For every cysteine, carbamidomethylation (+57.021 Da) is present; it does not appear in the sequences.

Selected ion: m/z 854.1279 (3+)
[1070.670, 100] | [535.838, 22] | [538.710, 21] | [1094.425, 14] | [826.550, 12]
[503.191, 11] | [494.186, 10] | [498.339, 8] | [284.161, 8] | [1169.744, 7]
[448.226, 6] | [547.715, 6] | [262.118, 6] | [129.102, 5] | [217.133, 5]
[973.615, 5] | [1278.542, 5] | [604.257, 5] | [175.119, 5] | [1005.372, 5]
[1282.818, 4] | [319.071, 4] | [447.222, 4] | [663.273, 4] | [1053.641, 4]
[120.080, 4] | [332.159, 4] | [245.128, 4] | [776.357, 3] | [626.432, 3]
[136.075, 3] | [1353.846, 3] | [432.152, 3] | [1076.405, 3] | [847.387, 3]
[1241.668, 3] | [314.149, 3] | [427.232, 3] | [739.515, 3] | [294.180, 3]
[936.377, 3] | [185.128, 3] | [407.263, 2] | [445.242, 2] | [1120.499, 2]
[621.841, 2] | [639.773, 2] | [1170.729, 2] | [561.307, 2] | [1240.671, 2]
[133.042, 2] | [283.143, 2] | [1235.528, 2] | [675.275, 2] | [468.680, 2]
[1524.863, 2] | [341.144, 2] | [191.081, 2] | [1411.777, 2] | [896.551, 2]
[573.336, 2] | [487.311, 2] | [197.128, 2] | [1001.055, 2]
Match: (+43.01)-DCIKDCTSALALVPFSIKPLLR
Assignment confidence: 99%
PTMs: carbamylation on the N-terminus
Elemental formula: C113H190N30O33S2
Mass error: +2.6 ppm
Share of listed intensity explained: 76%
Bond coverage: 16 of 21
Protein match: Mitochondrial import receptor subunit TOM34 (TOMM34, Q15785)
Residues: 69-90
Protein's organism: Homo sapiens
Fragment assignments:
| m/z | ion |
|---|---|
| 120.080 | immonium F |
| 133.042 | immonium C(cam) |
| 175.119 | y1 |
| 185.128 | AL internal |
| 197.128 | VP internal |
| 217.133 | PF-CO internal |
| 245.128 | PF internal |
| 314.149 | PFS-H2O internal |
| 319.071 | b2 |
| 332.159 | PFS internal |
| 432.152 | b3 |
| 445.242 | PFSI internal |
| 468.680 | b7 2+ |
| 487.311 | y8 2+ |
| 498.339 | y4 |
| 503.191 | b8-H2O 2+ |
| 535.838 | y9 2+ |
| 538.710 | b9-H2O 2+ |
| 547.715 | b9 2+ |
| 573.336 | PFSIK internal |
| 604.257 | b10 2+ |
| 626.432 | y5 |
| 639.773 | b11 2+ |
| 675.275 | b5 |
| 739.515 | y6 |
| 826.550 | y7 |
| 973.615 | y8 |
| 1001.055 | y18 2+ |
| 1005.372 | b8-H2O |
| 1053.641 | y9-NH3 |
| 1070.670 | y9 |
| 1076.405 | b9-H2O |
| 1094.425 | b9 |
| 1169.744 | y10 |
| 1278.542 | b11 |
| 1282.818 | y11 |
| 1353.846 | y12 |

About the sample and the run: The specimen is from Homo sapiens. Sample details: clinical group: histologically normal; time: fetal; material: testis; extract: basic reversed-phase peptide fractionation; method: basic reversed-phase fractionation, LTQ Orbitrap Elite; fraction: 03. The peptides result from digestion with trypsin. Peptide fragmentation: HCD.